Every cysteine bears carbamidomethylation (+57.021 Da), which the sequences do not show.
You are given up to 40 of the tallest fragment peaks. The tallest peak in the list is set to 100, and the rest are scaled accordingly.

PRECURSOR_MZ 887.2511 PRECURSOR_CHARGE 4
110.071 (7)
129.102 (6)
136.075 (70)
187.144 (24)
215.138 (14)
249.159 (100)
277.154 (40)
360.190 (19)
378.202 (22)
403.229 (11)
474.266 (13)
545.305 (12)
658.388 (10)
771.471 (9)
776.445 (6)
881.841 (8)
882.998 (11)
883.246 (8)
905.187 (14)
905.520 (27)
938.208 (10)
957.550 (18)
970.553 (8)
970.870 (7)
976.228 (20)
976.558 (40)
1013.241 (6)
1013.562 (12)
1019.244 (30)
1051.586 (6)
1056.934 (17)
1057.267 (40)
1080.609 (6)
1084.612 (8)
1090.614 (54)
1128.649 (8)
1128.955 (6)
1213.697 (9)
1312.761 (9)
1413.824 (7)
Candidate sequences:
1) YLTLENVADLVRPSPLTLHTVQKWLLAAGAQK (99%)
Mods: none | Error: -0.5 ppm | Intensity explained: 87% | Measured neutral mass: 3544.975 Da | Order not fixed by the main ion series: Y1-L2, A8-H19, Q22-K23, G29-K32
Assignments: 249.159 a2 | 136.075 Y immonium | 1090.614 y30+++ | 277.154 b2 | 976.558 y27+++ isotope | 1057.267 y29+++ isotope | 1019.244 y28+++ | 905.520 y25+++ isotope | 187.144 internal-LT-CO | 378.202 b3 | 976.228 y27+++ | 360.190 b3-H2O | 957.550 y9 | 1056.934 y29+++ | 905.187 y25+++ | 215.138 internal-LT | 474.266 y5 | 545.305 y6 | 403.229 y4 | 938.208 y26+++ | 658.388 y7 | 1312.761 y12 | 771.471 y8 | 1213.697 y11 | 110.071 H immonium | 1413.824 y13 | 129.102 y1-H2O

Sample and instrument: The sample material stems from Homo sapiens. The peptides result from digestion with trypsin. Fragmentation mode: HCD.